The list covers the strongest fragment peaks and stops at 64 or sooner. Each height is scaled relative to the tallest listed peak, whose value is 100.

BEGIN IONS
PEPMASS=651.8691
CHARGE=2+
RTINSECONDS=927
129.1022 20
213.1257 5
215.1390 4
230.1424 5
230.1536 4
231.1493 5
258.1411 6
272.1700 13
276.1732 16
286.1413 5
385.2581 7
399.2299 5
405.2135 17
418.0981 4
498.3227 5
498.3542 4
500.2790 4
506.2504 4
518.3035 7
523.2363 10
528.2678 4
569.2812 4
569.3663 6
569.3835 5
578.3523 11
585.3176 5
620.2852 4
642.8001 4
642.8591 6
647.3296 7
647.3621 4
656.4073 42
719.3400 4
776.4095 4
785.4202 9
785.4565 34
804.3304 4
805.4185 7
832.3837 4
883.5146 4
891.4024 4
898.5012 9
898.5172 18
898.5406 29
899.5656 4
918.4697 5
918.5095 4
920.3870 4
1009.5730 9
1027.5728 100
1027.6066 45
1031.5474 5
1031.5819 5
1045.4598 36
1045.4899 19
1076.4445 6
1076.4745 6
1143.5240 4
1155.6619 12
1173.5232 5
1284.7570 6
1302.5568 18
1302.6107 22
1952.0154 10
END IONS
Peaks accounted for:
y2: 272.1700
y3: 385.2581
y5: 569.3835
y6: 656.4073
y7: 785.4565
y8: 898.5406
y9: 1027.5728
y10: 1155.6619
y10(2+): 578.3523
b2: 276.1732
b3: 405.2135
b4: 518.3035
b5: 647.3296
b7: 805.4185
b8: 918.5095
b9: 1031.5819
y9-H2O: 1009.5730
b4-H2O: 500.2790
precursor-H2O(2+): 642.8591
Proposed sequence: FKELESALLPR
Estimated probability: 99%
Modifications: none; Precursor mass error: -8.2 ppm; Share of listed intensity explained: 47%; Cleavages seen: 9 of 10; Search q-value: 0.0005; Neutral mass: 1301.724 Da; Stretches of unproven order: P10-R11

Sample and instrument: The protein sample was treated with trypsin for digestion. Instrument | Q Exactive HF.